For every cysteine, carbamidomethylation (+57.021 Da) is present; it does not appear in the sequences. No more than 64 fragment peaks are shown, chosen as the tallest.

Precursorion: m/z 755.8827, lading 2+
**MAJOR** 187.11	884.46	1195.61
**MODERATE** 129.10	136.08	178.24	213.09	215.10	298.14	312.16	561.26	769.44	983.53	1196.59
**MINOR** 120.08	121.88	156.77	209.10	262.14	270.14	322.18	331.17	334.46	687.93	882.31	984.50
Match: DVTPDVN(+0.98)AVLAHMK
Confidence: 90%
Runners-up: n/a
Modifications: deamidation on N7 | Elemental formula: C65H107N17O22S | Calculated monoisotopic mass: 1509.7497 Da | Share of listed intensity explained: 67% | Bond coverage: 5 of 13 | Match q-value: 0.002 | Order not shown by the fragments: D1-V2, P4-D5, A8-K14
Annotated peaks: 129.10 y1-18; 187.11 a2; 209.10 int AH; 213.09 int PD; 215.10 b2; 298.14 b3-18; 312.16 int PDV; 322.18 int LAH; 769.44 y7; 884.46 y8; 983.53 y9; 1195.61 y11

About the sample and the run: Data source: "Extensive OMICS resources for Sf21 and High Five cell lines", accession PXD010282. The study's record names Spodoptera frugiperda and Trichoplusia ni. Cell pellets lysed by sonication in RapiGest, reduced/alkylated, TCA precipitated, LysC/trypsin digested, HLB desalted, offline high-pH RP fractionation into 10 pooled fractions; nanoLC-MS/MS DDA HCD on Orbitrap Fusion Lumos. Recorded for this sample: strain: High Five; material: cells; extract: tryptic peptides, high pH reversed-phase prefractionated; method: MaxQuant Andromeda peak list, HCD FTMS. Enzymatic digestion was performed using trypsin. Fragment peaks have been charge-reduced to 1+ wherever their charge could be determined.